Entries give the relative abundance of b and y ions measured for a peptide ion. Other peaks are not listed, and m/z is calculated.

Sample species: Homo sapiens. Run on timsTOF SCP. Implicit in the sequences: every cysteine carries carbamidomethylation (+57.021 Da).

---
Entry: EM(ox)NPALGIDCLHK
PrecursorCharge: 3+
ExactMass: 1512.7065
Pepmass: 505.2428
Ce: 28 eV
Mz: [277.085,284.172,391.128,393.202,397.256,478.255,488.181,513.774,557.286,559.218,562.300,619.322,672.302,672.313,684.308,729.324,785.397,842.408,842.419,955.503,1026.540]
relInt: [4568,3237,2986,4280,6221,5181,2771,3706,4065,2986,5034,2374,5361,10000,324,3777,792,2230,4136,4028,971]
annotation: ["b2","y2","b3","y6^2","y3","y8^2","b4","y9^2","y4","b5","y10^2","y11^2","b6","y5","b12^2","b7","y6","b8","y7","y8","y9"]

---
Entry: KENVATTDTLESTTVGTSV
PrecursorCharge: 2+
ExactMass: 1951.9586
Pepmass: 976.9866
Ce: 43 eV
Mz: [306.166,471.256,643.341,664.351,744.389,880.426,960.463,1073.547]
relInt: [7627,8970,10000,8042,5669,8042,6084,4434]
annotation: ["y3","b4","b6","y7","b7","y9","b9","b10"]

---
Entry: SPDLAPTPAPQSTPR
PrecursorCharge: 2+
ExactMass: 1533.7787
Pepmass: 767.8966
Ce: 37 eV
Mz: [300.119,373.219,413.203,460.251,484.240,581.293,682.341,685.363,756.400,850.430,853.453,954.500,1051.553,1122.590]
relInt: [3108,1470,3738,2389,10000,1715,1624,1287,1486,1256,2113,1057,2343,138]
annotation: ["b3","y3","b4","y4","b5","b6","b7","y6","y7","b9","y8","y9","y10","y11"]

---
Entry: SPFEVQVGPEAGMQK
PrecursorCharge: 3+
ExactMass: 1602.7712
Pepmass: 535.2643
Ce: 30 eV
Mz: [332.160,380.687,409.197,461.203,463.233,534.270,560.271,636.816,663.313,688.330,760.366,787.398,817.387,844.420]
relInt: [6045,10000,6333,4390,6294,3921,6689,3345,1655,1870,2661,2771,9927,3057]
annotation: ["b3","y7^2","y8^2","b4","y4","y5","b5","y12^2","y6","b6","y7","b7","y8","b8"]

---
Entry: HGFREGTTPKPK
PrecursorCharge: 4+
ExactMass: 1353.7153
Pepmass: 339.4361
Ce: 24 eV
Mz: [235.160,244.166,314.154,342.156,342.664,372.261,393.188,443.712,469.313,498.257,556.286,570.361,627.300,684.321,785.369,886.417]
relInt: [271,10000,3796,3613,3223,2800,3645,4609,4368,3735,2289,2289,2229,2350,3887,2379]
annotation: ["y4^2","y2","b5^2","b3","b6^2","y3","b7^2","b8^2","y4","b4","b10^2","y5","b5","b6","b7","b8"]

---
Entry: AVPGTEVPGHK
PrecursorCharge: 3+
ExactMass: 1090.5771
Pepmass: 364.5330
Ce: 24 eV
Mz: [284.172,341.193,438.246,461.243,537.314,767.405,824.426]
relInt: [4453,10000,10000,7739,4890,6787,3066]
annotation: ["y2","y3","y4","y9^2","y5","y7","y8"]

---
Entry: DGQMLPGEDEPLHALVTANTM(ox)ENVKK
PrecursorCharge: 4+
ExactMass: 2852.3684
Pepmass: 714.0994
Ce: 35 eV
Mz: [301.114,432.155,433.226,488.319,490.247,545.239,617.362,625.824,764.397,828.356,865.445,891.483,979.488,1106.549]
relInt: [10000,6860,8345,6445,744,6035,6777,8511,8267,7686,4546,7354,5122,5454]
annotation: ["b3","b4","y7^2","y4","y8^2","b5","y5","y11^2","y6","b8","y7","y16^2","y8","y20^2"]

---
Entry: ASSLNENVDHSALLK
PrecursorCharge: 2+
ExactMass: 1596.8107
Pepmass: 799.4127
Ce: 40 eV
Mz: [246.108,359.193,373.281,444.318,473.235,531.350,602.278,668.409,716.321,783.436,815.389,882.504,996.547,1125.590,1239.633,1338.628,1451.713]
relInt: [8740,5630,10000,5825,7769,8931,3108,7573,4272,7769,5630,1942,6602,6309,8643,4370,2136]
annotation: ["b3","b4","y3","y4","b5","y5","b6","y6","b7","y7","b8","y8","y9","y10","y11","b13","b14"]

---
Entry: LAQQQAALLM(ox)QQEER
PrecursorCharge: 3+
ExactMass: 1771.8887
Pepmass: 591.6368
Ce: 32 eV
Mz: [313.187,418.682,433.204,441.246,531.766,561.263,567.285,569.304,640.341,689.321,711.378,824.462,836.357,949.441,1062.525]
relInt: [3376,4778,5796,3184,4714,4521,10000,1338,6562,4841,7705,5732,5098,5288,2292]
annotation: ["b3","y6^2","y3","b4","y8^2","y4","y9^2","b5","b6","y5","b7","b8","y6","y7","y8"]